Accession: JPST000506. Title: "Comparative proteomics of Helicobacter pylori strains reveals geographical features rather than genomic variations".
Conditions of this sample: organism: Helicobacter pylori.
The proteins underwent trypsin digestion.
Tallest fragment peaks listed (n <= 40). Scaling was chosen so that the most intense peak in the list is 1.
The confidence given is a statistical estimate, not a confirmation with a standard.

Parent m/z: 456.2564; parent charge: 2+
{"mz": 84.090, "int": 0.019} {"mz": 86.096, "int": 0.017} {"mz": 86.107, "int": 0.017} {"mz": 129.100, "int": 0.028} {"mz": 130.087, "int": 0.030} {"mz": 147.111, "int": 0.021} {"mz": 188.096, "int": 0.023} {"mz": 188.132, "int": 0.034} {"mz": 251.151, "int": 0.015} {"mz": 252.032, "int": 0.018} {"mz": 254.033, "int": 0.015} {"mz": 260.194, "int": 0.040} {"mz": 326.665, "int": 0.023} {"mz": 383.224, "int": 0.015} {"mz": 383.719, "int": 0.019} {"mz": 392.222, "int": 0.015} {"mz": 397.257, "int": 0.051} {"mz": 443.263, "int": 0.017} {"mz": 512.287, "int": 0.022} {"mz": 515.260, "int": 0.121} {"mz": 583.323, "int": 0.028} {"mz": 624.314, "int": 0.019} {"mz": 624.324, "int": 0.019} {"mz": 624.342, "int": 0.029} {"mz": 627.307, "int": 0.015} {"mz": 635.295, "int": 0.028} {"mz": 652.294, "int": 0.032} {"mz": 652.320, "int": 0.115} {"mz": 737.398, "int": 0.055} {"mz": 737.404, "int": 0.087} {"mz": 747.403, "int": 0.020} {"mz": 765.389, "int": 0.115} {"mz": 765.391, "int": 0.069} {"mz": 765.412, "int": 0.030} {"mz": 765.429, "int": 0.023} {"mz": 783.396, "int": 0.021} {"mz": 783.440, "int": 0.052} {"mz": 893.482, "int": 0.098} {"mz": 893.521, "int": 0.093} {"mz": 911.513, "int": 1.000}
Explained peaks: 147.111 y1+, 260.194 y2+, 397.257 y3+, 512.287 y4+, 627.307 y5+, 783.396 y6+, 392.222 y6++, 515.260 b4+, 652.320 b5+, 326.665 b5++, 765.391 b6+, 129.100 y1-H2O+, 130.087 y1-NH3+, 635.295 b5-NH3+, 747.403 b6-H2O+, 624.324 a5+, 737.404 a6+, 911.513 p+, 86.096 imm. L/I
Best candidate: KRDDHLK (0.99)
Modifications: none; Formula: C38H66N14O12; Mass error: -0.2 ppm; Intensity explained: 69%; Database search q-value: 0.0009; Measured neutral mass: 910.498 Da